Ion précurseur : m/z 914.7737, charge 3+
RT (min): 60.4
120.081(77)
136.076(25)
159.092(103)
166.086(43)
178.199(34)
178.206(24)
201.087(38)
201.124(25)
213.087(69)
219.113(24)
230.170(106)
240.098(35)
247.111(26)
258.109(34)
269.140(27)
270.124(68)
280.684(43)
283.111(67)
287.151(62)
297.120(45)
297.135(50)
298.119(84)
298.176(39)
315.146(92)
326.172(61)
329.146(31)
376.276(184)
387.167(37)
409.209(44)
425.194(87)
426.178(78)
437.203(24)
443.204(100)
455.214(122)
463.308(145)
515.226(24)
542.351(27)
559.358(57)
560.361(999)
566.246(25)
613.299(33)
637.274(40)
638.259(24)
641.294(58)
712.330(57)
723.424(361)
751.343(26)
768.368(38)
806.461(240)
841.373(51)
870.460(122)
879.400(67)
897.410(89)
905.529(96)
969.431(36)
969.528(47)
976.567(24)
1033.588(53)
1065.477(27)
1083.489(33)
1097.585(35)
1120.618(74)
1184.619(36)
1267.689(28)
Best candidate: QWQPDIEWAEQFSGAVM(+15.99)YPSK(+229.16)
Est. probability: 0.99
PTMs: oxidation on M17 and a TMT 6/10/11-plex tag on K21; Monoisotopic mass: 2741.2998 Da; Share of listed intensity explained: 87%; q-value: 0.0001; Protein: NADH dehydrogenase [ubiquinone] iron-sulfur protein 2, mitochondrial (Ndufs2, Q91WD5); Residues: 36-56; Species: Mus musculus; Measured neutral mass: 2741.299 Da
Fragment matches: 120.081 is imm F | 136.076 is imm Y | 159.092 is imm W | 201.087 is int. AE | 213.087 is int. PD | 230.170 is tag ion | 240.098 is int. EQ-H2O | 247.111 is int. VM(+15.99) | 258.109 is int. EQ | 280.684 is y(3)++ | 287.151 is a(2) | 297.135 is b(2)-H2O | 298.119 is b(2)-NH3 | 315.146 is b(2) | 326.172 is int. PDI | 329.146 is int. AEQ | 376.276 is y(1) | 387.167 is int. EWA | 425.194 is b(3)-H2O | 426.178 is b(3)-NH3 | 443.204 is b(3) | 455.214 is int. PDIE | 463.308 is y(2) | 515.226 is int. WAEQ | 542.351 is y(3)-H2O | 560.361 is y(3) | 637.274 is b(5)-H2O | 638.259 is b(5)-NH3 | 641.294 is int. PDIEW | 712.330 is int. PDIEWA | 723.424 is y(4) | 751.343 is b(6)-NH3 | 768.368 is b(6) | 806.461 is y(5)-CH4SO | 870.460 is y(5) | 879.400 is b(7)-H2O | 897.410 is b(7) | 905.529 is y(6)-CH4SO | 969.528 is y(6) | 976.567 is y(7)-CH4SO | 1033.588 is y(8)-CH4SO | 1065.477 is b(8)-H2O | 1083.489 is b(8) | 1097.585 is y(8) | 1120.618 is y(9)-CH4SO | 1184.619 is y(9) | 1267.689 is y(10)-CH4SO

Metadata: The origin of the sample is Mus musculus. Sample details: run type: fraction series; material: liver; genotype: Hlcs floxed; time: 24 h fasted; tmt mix: eGFP-injected control and iCre-injected Hlcs liver knockout; fraction: 1. The protease here was trypsin. Instrument = Orbitrap Fusion Lumos; fragmentation = HCD.